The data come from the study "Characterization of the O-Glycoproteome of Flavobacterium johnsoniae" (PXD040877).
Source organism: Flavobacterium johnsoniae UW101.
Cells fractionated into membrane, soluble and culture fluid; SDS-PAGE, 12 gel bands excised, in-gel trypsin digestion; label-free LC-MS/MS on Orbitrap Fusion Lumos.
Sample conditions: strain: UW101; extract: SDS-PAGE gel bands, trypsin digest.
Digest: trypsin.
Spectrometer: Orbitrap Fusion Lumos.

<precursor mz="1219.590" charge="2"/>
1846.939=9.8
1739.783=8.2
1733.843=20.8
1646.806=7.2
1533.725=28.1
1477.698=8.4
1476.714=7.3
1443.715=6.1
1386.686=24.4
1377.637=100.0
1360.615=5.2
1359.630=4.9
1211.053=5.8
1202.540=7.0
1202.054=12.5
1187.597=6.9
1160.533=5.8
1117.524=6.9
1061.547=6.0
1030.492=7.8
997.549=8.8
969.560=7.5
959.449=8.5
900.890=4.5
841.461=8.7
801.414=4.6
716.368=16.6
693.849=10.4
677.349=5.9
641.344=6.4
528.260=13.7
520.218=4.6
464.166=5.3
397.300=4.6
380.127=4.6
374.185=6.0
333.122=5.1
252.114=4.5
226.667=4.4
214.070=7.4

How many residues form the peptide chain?
The peptide has 22 residues.

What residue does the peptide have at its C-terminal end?
R = arginine.

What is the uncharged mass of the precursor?
Subtract 1.00728 from the m/z and multiply the result by 2: 2437.165 Da.

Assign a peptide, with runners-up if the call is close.
KMNAM[+15.9949]ISLGVPYSAQDVENAQR, 0.85; else KM[+15.9949]NAMISLGVPYSAQDVENAQR, 0.10
Too few site-determining ions to place the modification firmly.

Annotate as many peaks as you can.
1377.637  y12
1533.725  y14
1733.843  y16
716.368  y6
528.260  b5-CH4SO
1846.939  y17
997.549  b10-CH4SO
841.461  b8-CH4SO
959.449  y8
1030.492  y9
1476.714  y13
1646.806  y15
1187.597  prec-CH4SO^2+
1117.524  y10
641.344  b6-CH4SO
374.185  b3
1061.547  b10
464.166  MNAM[+15.9949] internal
1360.615  y12-NH3
333.122  NAM[+15.9949] internal
1359.630  y12-H2O

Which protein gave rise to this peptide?
cytochrome-c oxidase (Fjoh_2537, A5FGW0), residues 641 to 662.

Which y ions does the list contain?
y6, y8, y9, y10, y12, y13, y14, y15, y16 and y17.

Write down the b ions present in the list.
b3 and b10.